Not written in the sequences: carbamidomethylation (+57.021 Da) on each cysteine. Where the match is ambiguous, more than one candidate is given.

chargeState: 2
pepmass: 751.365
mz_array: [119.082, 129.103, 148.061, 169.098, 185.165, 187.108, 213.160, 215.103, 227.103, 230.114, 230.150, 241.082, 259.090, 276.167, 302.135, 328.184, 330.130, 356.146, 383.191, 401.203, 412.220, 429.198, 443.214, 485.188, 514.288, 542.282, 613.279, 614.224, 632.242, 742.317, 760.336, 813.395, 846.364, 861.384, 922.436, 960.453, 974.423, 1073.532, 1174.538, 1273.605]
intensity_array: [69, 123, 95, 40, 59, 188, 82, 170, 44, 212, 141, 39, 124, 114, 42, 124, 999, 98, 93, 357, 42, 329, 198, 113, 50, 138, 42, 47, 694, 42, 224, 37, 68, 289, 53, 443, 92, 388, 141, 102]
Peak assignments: y1 148.061, y5 632.242, y6 760.336, y7 861.384, y8 960.453, y9 1073.532, b2 215.103, b3 330.130, b4 429.198, b5 542.282, y2-H2O 259.090, a2 187.108, a3 302.135, a4 401.203, a5 514.288, int. VI-CO 185.165, int. VI 213.160, int. PE 227.103, int. TK 230.150, int. DVI 328.184, int. PEE 356.146, int. DDVI 443.214, int. PEEE 485.188
Match: VDDVIVTKPEEEE, probability 99%
Modifications: none
Elemental formula: C64H104N14O27
Calculated monoisotopic mass: 1500.7195 Da
Share of listed intensity explained: 80%
Backbone bonds with an ion: 8 of 12
Protein: T-complex protein 1 subunit epsilon (Tb11.01.5860, Q382B2)
Protein positions: 526-538
Precursor neutral mass: 1500.715 Da
Order not shown by the fragments: V1-D2, P9-E12

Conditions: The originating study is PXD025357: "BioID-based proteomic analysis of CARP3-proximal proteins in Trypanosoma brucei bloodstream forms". The origin of the sample is Trypanosoma brucei. Sample conditions: material: cells; time: bloodstream form. Digestion protease: trypsin. Instrument: Q Exactive. Where isotope peaks gave a fragment's charge, it was converted to its singly charged m/z.